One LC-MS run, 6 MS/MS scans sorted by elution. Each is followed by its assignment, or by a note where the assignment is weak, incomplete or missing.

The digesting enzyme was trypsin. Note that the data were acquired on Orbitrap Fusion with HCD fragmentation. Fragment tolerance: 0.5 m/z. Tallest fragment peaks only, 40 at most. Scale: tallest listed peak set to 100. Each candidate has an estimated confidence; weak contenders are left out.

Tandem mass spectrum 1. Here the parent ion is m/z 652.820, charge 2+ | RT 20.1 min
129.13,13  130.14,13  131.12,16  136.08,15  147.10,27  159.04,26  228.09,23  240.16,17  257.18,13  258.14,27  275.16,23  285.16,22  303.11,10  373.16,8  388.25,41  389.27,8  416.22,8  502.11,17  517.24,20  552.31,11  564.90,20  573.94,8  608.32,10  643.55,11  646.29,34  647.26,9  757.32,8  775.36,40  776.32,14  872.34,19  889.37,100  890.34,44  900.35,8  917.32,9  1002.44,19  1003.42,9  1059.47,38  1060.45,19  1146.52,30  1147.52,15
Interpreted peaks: none
Putative peptide: no confident match
Measured neutral mass: 1303.625 Da

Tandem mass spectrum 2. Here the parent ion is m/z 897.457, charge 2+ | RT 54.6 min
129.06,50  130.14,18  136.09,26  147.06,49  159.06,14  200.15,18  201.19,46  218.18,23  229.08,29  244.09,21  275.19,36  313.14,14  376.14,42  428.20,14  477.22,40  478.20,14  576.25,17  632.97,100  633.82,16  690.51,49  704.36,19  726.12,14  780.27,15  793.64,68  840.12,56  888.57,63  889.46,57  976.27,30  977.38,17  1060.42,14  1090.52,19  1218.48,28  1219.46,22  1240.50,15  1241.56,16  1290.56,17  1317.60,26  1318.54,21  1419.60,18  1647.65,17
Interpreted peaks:
- 147.06: y1 +K
- 218.18: y2 +A
- 275.19: y3 +G
- 376.14: y4 +T
- 477.22: y5 +T
- 576.25: y6 +V
- 704.36: y7 +Q
- 632.97: y12 2+
- 690.51: y13 2+ +D
- 840.12: y16 2+ +LAN[Deamidated]
- 229.08: b2 +DL
- 1090.52: b10
- 1218.48: b11 +Q
- 1317.60: b12 +V
- 1647.65: b16
- 129.06: y1-H2O
- 200.15: y2-H2O
- 201.19: a2
- 136.09: imm(Y)
- 478.20: y5 M+1
- 1219.46: b11 M+1
- 1318.54: b12 M+1
Putative peptide: DLAN[Deamidated]DGYRAIQVTTGAK
Estimated probability: 95%
Matched intensity: 63%
Measured neutral mass: 1792.899 Da

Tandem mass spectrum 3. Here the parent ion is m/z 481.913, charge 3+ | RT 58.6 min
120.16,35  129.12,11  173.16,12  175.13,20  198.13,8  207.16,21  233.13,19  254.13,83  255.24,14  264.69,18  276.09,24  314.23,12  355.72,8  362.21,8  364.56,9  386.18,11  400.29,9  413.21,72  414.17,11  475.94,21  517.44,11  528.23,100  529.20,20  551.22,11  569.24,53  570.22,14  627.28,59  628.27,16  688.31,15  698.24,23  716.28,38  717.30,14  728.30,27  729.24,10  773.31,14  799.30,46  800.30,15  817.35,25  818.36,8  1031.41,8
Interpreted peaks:
- 175.13: y1 +R
- 276.09: y2 +T
- 413.21: y3 +H
- 207.16: y3 2+
- 528.23: y4 +D
- 264.69: y4 2+
- 627.28: y5 +V
- 314.23: y5 2+
- 728.30: y6 +T
- 364.56: y6 2+
- 254.13: b2 +[Carbamyl]-PL
- 569.24: b5 +LDS
- 716.28: b6 +F
- 817.35: b7 +T
- 1031.41: b9 +VD
- 198.13: y3-H2O 2+
- 355.72: y6-H2O 2+
- 551.22: b5-H2O
- 400.29: b7-H2O 2+
- 475.94: parent-H2O 3+
- 120.16: imm(F)
- 414.17: y3 M+1
- 529.20: y4 M+1
- 570.22: b5 M+1
- 628.27: y5 M+1
- 717.30: b6 M+1
- 729.24: y6 M+1
- 818.36: b7 M+1
Putative peptide: [Carbamyl]-PLLDSFTVDHTR
Estimated probability: 90%
Matched intensity: 79%
Measured neutral mass: 1442.717 Da

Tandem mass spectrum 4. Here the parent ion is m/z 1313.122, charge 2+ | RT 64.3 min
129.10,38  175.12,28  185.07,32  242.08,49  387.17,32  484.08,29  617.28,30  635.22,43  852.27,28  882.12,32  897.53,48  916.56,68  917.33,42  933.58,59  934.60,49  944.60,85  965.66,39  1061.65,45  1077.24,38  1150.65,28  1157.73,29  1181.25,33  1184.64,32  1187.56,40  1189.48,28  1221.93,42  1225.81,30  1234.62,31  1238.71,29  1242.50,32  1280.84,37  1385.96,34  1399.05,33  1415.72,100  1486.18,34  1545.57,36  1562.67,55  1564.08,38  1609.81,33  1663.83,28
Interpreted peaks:
- 897.53: y8
- 1189.48: y10 +EY
- 1415.72: y12 +PE
- 1562.67: y13 +F
- 1663.83: y14 +T
- 882.12: y15 2+ +V
- 1184.64: y20 2+
- 129.10: b2 +AG
- 387.17: b4 +EE
- 635.22: b6 +FT
- 933.58: b16 2+
- 617.28: b6-H2O
Putative peptide: AGEEFTIDVTFPEEYHAEN[Deamidated]LKGK
Estimated probability: 70%
Measured neutral mass: 2624.229 Da

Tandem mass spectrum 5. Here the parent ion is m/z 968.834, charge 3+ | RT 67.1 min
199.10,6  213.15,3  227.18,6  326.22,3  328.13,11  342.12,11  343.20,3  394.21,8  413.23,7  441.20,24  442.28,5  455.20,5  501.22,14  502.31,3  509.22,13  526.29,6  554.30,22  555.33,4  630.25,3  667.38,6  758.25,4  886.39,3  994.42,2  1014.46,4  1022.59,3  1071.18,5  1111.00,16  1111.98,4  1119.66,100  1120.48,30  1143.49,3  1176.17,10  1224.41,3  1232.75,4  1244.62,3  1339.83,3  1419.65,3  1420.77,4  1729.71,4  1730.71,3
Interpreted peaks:
- 501.22: y5
- 630.25: y6 +E
- 758.25: y7 +Q
- 886.39: y8 +Q
- 1014.46: y9 +Q
- 1143.49: y10 +E
- 1244.62: y11 +T
- 1022.59: y18 2+
- 1071.18: y19 2+ +P
- 1119.66: y20 2+ +P
- 1176.17: y21 2+ +I
- 1232.75: y22 2+ +L
- 1339.83: y24 2+ +DV
- 227.18: b2 +IL
- 342.12: b3 +D
- 441.20: b4 +V
- 554.30: b5 +L
- 667.38: b6 +I
- 199.10: a2
- 413.23: a4
- 526.29: a5
- 1111.00: y20-NH3 2+ or y20-H2O 2+
- 442.28: b4 M+1
- 502.31: y5 M+1
- 555.33: b5 M+1
Putative peptide: ILDVLIPPAKNN[Deamidated]WGQTEQQQEPSAAR
Estimated probability: 55%
Competing matches: ILDVLIPPAKNNWGQ[Deamidated]TEQQQEPSAAR (prob. 25%); ILDVLIPPAKN[Deamidated]NWGQTEQQQEPSAAR (prob. 15%)
The site of the modification is ambiguous.
Measured neutral mass: 2903.480 Da

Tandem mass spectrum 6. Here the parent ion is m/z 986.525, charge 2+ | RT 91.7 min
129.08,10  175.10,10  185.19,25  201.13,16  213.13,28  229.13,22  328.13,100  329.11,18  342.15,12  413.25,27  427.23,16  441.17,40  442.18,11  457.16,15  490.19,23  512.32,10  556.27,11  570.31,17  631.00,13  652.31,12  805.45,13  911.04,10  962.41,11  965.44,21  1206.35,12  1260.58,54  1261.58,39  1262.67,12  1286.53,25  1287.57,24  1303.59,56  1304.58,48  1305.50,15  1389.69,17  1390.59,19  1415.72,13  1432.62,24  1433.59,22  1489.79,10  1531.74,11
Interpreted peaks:
- 175.10: y1 +R
- 490.19: y4 +ALM
- 805.45: y7 +TVD
- 1303.59: y11
- 1432.62: y12 +E
- 1531.74: y13 +V
- 213.13: b2 +LV
- 328.13: b3 +D
- 441.17: b4 +I
- 1286.53: y11-NH3
- 185.19: a2
- 413.25: a4
- 512.32: a5
- 652.31: y11 2+ or b6-NH3
- 442.18: b4 M+1
- 1287.57: y11-NH3 M+1
- 1304.58: y11 M+1
- 1433.59: y12 M+1
Putative peptide: LVDIVEPTEK[Carbamyl]TVDALMR
Estimated probability: 90%
Matched intensity: 57%
Measured neutral mass: 1971.035 Da